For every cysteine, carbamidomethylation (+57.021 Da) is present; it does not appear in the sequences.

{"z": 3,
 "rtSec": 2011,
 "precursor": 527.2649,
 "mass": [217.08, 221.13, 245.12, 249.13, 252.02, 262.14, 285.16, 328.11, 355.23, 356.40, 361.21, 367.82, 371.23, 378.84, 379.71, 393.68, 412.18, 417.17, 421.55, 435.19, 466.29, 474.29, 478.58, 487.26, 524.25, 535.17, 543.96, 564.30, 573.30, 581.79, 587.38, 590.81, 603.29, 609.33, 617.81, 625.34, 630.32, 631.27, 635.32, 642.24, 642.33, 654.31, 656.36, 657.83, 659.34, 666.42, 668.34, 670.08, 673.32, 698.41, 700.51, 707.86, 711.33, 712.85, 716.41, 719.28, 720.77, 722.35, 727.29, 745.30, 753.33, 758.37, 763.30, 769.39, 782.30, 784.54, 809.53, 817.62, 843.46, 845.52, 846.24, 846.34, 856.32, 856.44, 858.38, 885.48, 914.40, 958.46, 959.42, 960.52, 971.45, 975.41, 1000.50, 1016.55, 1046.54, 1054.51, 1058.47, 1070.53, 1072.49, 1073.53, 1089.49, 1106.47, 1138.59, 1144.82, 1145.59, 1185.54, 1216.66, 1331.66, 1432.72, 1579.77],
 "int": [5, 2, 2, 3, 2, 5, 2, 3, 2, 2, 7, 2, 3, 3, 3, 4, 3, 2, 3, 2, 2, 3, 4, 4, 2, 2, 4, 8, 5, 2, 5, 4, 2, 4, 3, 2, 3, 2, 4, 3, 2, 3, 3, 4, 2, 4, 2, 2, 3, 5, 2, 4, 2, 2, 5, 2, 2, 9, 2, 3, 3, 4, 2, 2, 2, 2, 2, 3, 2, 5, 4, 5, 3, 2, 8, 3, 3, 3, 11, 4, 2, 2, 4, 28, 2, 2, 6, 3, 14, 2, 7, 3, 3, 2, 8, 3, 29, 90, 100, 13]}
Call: FTDAEGDKEIIVDK (prob. 0.99)
Modified residues: none | Calculated monoisotopic mass: 1578.7777 Da | Backbone bonds with an ion: 10 of 13 | Order not shown by the fragments: G6-K8, D13-K14
Fragment matches: a2 at 221.13 | y2-17 at 245.12 | y2 at 262.14 | y3 at 361.21 | internal-KEI at 371.23 | b4-18 at 417.17 | b4 at 435.19 | y4 at 474.29 | y10-18^2 at 564.30 | y10^2 at 573.30 | y5 at 587.38 | y12-17^2 at 657.83 | y6-18 at 698.41 | y13-18^2 at 707.86 | y6 at 716.41 | b9-18 at 975.41 | y9 at 1016.55 | b10-17 at 1089.49 | y10 at 1145.59 | y11 at 1216.66 | y12 at 1331.66 | y13 at 1432.72

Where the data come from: Peptides were produced with trypsin as the protease. Tandem mass spectra were obtained on timsTOF Pro.